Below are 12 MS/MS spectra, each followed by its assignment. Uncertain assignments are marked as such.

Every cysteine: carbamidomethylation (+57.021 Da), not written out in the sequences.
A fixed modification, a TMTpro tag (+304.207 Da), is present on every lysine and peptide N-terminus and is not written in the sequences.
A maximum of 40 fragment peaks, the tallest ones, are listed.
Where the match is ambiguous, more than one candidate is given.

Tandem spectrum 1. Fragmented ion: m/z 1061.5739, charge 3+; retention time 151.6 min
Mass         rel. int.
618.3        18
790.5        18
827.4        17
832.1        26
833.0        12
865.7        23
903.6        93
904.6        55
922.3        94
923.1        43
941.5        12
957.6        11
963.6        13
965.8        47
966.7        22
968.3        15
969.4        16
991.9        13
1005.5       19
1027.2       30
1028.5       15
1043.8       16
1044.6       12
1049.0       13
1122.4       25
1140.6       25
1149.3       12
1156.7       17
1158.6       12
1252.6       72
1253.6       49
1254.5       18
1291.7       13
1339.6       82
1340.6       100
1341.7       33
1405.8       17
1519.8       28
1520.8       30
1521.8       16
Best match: TIVTALPGSFLDPLLSPSLMEDYELR at M+1
Posterior probability: 0.90
Interpreted peaks: 922.3 = b15++, 903.6 = b6, 1339.6 = y11, 1252.6 = y10, 904.6 = b6 M+1, 1253.6 = y10 M+1, 965.8 = b16++, 1520.8 = b12 M+1, 1519.8 = b12, 832.1 = y14++, 1140.6 = y20++, 865.7 = b14++, 790.5 = b5, 618.3 = b3, 1291.7 = b10

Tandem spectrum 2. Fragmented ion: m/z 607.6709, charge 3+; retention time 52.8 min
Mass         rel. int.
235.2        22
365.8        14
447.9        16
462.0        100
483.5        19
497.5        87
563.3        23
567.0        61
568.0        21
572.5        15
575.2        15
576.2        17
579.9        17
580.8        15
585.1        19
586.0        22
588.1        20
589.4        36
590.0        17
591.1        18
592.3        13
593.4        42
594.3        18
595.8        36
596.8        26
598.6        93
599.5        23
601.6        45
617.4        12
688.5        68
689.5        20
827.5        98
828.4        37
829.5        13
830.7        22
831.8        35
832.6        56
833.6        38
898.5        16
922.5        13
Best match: AQLAPHAPHPSHPR at M+1
Posterior probability: 0.85
Interpreted peaks: 462.0 = b6++, 827.5 = y7, 497.5 = b7++, 688.5 = b4, 567.0 = y10++, 601.6 = precursor-H2O+++, 593.4 = y5, 828.4 = y7 M+1, 589.4 = a3, 689.5 = b4 M+1, 594.3 = y5 M+1, 576.2 = y5-NH3, 898.5 = y8, 575.2 = y5-H2O, 365.8 = y6++, 922.5 = b6, 617.4 = b3

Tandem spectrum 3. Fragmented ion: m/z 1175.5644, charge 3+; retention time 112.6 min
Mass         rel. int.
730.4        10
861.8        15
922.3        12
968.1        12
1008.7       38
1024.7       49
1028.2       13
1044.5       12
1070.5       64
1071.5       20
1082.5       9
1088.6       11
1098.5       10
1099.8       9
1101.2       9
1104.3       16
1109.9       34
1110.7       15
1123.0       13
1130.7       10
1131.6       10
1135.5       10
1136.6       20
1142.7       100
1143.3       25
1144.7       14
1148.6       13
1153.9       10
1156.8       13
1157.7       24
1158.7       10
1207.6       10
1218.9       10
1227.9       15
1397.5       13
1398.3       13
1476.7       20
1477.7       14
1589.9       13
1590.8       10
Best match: DEALQNISADDLPDSASQAAHPQDSAFSYR at M+1
Posterior probability: 0.75
Close rivals: DEALQNISADDLPDSASQ[+0.9840]AAHPQDSAFSYR, probability 0.10
Deamidation and a 13C precursor both add about 1 Da.
Interpreted peaks under the best match: 1070.5 = y9, 1024.7 = y19++, 1157.7 = b8-H2O, 1071.5 = y9 M+1, 1476.7 = b11 or b26++, 1227.9 = b21++, 861.8 = y16++, 1477.7 = y13, 1589.9 = b12, 968.1 = y18++, 1088.6 = b7, 1207.6 = y10, 1590.8 = b12 M+1, 730.4 = y6

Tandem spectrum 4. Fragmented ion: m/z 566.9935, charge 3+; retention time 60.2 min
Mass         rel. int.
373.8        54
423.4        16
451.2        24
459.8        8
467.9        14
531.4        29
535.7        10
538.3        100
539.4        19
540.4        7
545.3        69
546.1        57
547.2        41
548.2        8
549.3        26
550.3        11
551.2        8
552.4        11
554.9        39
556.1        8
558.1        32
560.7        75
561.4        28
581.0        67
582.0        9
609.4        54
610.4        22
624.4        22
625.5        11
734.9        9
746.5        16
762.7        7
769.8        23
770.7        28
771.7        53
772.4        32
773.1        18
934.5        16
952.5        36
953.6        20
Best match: TSTVSTAHASK at M+1
Posterior probability: 0.99
Interpreted peaks: 538.3 = y2, 560.7 = precursor-H2O+++, 545.3 = b8++, 581.0 = b9++, 609.4 = y3, 373.8 = y4++, 952.5 = b7, 451.2 = y1, 624.4 = b10++, 610.4 = y3 M+1, 953.6 = b7 M+1, 539.4 = y2 M+1, 746.5 = y4, 934.5 = b7-H2O, 467.9 = b7-H2O++, 459.8 = y6++

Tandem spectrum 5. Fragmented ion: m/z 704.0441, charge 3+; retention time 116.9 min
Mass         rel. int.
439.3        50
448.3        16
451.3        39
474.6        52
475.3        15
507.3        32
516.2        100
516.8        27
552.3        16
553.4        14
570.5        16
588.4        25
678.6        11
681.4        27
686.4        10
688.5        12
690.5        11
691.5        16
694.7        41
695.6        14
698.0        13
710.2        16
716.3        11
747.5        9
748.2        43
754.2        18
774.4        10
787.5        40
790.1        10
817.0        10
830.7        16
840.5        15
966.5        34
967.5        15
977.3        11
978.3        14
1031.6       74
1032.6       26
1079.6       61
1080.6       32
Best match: NFDLTAIPCAN[+0.9840]HK
Posterior probability: 0.98
Interpreted peaks: 516.2 = y6++, 1031.6 = y6, 1079.6 = b7, 451.3 = y1, 966.5 = b6, 1080.6 = b7 M+1, 681.4 = b3, 1032.6 = y6 M+1, 588.4 = y2, 570.5 = y2-H2O, 830.7 = b12++, 967.5 = b6 M+1, 774.4 = y4, 686.4 = y3-NH3

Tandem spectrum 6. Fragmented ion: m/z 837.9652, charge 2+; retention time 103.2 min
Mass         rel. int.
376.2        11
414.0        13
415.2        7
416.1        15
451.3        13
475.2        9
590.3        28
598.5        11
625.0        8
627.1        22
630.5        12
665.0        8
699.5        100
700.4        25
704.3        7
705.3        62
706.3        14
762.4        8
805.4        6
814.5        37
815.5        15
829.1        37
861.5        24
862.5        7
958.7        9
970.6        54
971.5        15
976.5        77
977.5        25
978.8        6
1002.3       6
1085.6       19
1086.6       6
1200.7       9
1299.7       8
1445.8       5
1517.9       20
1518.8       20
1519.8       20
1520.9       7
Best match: AVDDGVN[+0.9840]TFK
Posterior probability: 0.99
Interpreted peaks: 699.5 = y3, 976.5 = b7, 705.3 = b4, 970.6 = y6, 829.1 = precursor-H2O++, 814.5 = y4, 590.3 = b3, 700.4 = y3 M+1, 977.5 = b7 M+1, 861.5 = b6, 1085.6 = y7, 971.5 = y6 M+1, 815.5 = y4 M+1, 706.3 = b4 M+1, 451.3 = y1, 376.2 = b1, 598.5 = y2, 475.2 = b2, 1200.7 = y8, 762.4 = b5, 1299.7 = y9, 862.5 = b6 M+1, 1086.6 = y7 M+1

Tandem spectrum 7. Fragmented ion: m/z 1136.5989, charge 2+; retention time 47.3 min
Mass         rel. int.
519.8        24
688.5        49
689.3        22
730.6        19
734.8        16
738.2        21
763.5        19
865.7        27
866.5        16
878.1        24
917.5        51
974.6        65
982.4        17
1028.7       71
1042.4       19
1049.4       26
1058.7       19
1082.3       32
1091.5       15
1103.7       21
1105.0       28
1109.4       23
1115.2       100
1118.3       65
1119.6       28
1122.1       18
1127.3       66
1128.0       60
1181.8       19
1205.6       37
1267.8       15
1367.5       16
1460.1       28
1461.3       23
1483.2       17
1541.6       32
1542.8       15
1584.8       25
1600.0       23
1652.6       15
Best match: KQNSNSQSTPGSSGQR at M+1
Posterior probability: 0.35
Close rivals: KQ[+0.9840]NSNSQSTPGSSGQR, probability 0.25; KQNSN[+0.9840]SQSTPGSSGQR, probability 0.20; KQN[+0.9840]SNSQSTPGSSGQR, probability 0.10
Deamidation and a 13C precursor both add about 1 Da.
Interpreted peaks under the best match: 1127.3 = precursor-H2O++, 1128.0 = precursor-NH3++, 688.5 = y7, 1205.6 = y12, 865.7 = b2, 689.3 = y7 M+1, 866.5 = b2 M+1, 1267.8 = b6, 1091.5 = y11

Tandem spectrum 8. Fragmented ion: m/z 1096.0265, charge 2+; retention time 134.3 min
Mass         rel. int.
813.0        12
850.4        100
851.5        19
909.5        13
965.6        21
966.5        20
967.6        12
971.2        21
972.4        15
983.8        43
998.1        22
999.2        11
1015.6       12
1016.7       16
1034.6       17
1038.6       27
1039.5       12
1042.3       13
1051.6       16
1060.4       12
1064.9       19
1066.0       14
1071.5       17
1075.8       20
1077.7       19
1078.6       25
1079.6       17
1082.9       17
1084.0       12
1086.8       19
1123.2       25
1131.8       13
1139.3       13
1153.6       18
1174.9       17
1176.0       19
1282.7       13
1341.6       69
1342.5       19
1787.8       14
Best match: VMNMEESTN[+0.9840]GSLAAEFR
Posterior probability: 0.75
Interpreted peaks: 850.4 = y8, 1341.6 = b9, 1038.6 = b6, 965.6 = y9, 1342.5 = b9 M+1, 851.5 = y8 M+1, 1153.6 = y11, 1787.8 = y16, 909.5 = b5, 1282.7 = y12, 1039.5 = b6 M+1

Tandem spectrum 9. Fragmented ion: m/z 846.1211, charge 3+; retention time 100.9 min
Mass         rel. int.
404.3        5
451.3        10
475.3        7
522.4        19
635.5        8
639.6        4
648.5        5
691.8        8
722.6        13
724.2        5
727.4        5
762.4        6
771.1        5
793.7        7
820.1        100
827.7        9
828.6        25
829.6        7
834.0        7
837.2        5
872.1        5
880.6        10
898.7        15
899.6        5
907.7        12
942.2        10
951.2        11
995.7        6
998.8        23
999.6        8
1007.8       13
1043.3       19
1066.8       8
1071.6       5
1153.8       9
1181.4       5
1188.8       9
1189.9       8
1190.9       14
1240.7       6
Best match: VAPSWPESHSSADSASLAK at M+1
Posterior probability: 0.99
Interpreted peaks: 828.6 = b13++, 998.8 = b17-H2O++, 522.4 = y2, 1043.3 = b18++, 898.7 = b15-H2O++, 722.6 = y4, 1007.8 = b17++, 907.7 = b15++, 951.2 = b16++, 451.3 = y1, 880.6 = y6, 942.2 = b16-H2O++, 1153.8 = y9, 691.8 = b10++, 635.5 = y3, 793.7 = y5, 475.3 = b2, 995.7 = y7, 1240.7 = y10, 1071.6 = b7, 872.1 = b14++, 771.1 = b12++, 648.5 = b9++, 404.3 = b1

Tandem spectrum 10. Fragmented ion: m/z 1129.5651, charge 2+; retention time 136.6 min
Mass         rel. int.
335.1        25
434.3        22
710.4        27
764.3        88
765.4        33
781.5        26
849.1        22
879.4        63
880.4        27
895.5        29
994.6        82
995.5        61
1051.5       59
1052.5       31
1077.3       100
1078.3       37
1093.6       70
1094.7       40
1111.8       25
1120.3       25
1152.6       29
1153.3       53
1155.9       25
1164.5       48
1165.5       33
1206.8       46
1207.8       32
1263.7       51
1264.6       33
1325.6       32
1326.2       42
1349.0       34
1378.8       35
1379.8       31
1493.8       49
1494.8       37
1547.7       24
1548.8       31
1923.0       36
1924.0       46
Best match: ELYANVVLGDDSLNDCR at M+1
Posterior probability: 0.60
Close rivals: ELYANVVLGDDSLN[+0.9840]DCR, probability 0.25; ELYAN[+0.9840]VVLGDDSLNDCR, probability 0.10
Deamidation and a 13C precursor both add about 1 Da.
Interpreted peaks under the best match: 764.3 = y6, 994.6 = b6, 1093.6 = b7, 879.4 = y7, 995.5 = b6 M+1, 1051.5 = y9, 1263.7 = y11, 1493.8 = b11, 1164.5 = y10, 1206.8 = b8, 1924.0 = b15 M+1, 1094.7 = b7 M+1, 1494.8 = b11 M+1, 1923.0 = b15, 1378.8 = b10, 1264.6 = y11 M+1, 765.4 = y6 M+1, 1165.5 = y10 M+1, 1207.8 = b8 M+1, 1379.8 = b10 M+1, 1052.5 = y9 M+1, 895.5 = b5, 880.4 = y7 M+1, 710.4 = b3, 781.5 = b4, 335.1 = y2, 1120.3 = precursor-H2O++, 1547.7 = y14, 434.3 = b1

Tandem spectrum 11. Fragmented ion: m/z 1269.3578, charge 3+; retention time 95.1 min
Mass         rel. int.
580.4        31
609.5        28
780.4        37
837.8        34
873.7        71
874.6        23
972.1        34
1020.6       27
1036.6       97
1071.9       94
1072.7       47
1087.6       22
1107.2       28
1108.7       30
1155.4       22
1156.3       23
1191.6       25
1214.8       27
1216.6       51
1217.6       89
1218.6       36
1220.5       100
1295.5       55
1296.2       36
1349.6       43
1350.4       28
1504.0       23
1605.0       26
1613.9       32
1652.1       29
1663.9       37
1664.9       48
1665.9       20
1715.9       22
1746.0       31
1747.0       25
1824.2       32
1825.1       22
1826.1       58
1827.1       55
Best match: not identified

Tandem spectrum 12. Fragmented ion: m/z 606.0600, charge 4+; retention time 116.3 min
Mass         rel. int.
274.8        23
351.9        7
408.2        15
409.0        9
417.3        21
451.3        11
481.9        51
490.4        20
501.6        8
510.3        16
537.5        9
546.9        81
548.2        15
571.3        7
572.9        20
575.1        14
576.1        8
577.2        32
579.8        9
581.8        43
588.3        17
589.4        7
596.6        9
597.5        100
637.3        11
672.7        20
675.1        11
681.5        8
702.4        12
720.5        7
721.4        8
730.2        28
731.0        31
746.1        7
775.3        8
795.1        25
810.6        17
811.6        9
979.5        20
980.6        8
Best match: ASLGSLEGEAEAEASS[+79.9663]PK
Posterior probability: 0.80
Close rivals: ASLGSLEGEAEAEAS[+79.9663]SPK, probability 0.15
Localization is not certain.
Interpreted peaks under the best match: 481.9 = b7++, 581.8 = precursor-H3PO4++++, 730.2 = y11++, 795.1 = y12++, 274.8 = y2++, 588.3 = y9-H3PO4++, 810.6 = b14++, 575.1 = b9++, 451.3 = y1, 675.1 = b11++, 637.3 = y9++, 537.5 = y7++, 721.4 = y11-H2O++, 775.3 = b13++ or y5-H3PO4, 681.5 = y11-H3PO4++, 720.5 = b5, 746.1 = y12-H3PO4++

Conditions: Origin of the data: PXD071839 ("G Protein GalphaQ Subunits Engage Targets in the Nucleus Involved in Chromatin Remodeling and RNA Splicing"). The sample originates from Homo sapiens. The peptides result from digestion with trypsin. Recorded with CID fragmentation (instrument: Orbitrap Fusion). Fragment tolerance: 0.5 m/z.